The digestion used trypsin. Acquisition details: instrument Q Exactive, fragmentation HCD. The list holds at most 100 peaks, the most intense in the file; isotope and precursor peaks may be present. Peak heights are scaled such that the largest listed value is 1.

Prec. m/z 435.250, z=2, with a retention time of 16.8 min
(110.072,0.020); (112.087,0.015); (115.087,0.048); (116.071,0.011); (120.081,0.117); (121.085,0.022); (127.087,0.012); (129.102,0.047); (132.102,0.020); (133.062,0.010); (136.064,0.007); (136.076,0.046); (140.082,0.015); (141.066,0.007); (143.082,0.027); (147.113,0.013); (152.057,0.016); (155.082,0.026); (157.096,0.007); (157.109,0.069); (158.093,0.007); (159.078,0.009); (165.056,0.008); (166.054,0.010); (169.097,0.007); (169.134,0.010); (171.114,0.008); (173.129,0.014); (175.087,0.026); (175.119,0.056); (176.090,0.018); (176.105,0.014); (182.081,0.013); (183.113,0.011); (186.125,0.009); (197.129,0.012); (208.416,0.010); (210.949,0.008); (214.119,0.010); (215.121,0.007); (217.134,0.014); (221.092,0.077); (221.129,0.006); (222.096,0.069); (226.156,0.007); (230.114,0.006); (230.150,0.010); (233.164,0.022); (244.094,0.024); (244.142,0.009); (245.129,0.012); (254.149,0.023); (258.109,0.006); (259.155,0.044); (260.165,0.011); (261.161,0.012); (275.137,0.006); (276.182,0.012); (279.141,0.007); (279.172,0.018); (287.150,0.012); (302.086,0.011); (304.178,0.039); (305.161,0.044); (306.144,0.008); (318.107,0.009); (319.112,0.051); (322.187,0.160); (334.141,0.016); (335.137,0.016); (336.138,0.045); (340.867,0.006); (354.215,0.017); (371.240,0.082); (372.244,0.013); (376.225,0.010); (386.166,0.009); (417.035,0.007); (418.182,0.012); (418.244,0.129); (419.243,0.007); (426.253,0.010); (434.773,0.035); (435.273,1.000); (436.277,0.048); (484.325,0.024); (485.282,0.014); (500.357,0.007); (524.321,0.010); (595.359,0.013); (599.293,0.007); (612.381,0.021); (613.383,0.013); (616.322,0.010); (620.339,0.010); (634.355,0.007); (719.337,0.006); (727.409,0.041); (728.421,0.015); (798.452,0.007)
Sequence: AADQIPVR (confidence 99%)
PTMs: none
Share of listed intensity explained: 15%
Neutral mass: 868.485 Da
Fragment annotation: 112.087 imm. R-NH3, 115.087 a2+, 143.082 b2+, 157.109 y1-H2O+, 158.093 y1-NH3+, 175.119 y1+, 230.114 a3+, 258.109 b3+, 354.215 y3-NH3+, 371.240 y3+, 372.244 y3+ iso1, 386.166 b4+, 484.325 y4+, 595.359 y5-NH3+, 612.381 y5+, 613.383 y5+ iso1, 727.409 y6+, 798.452 y7+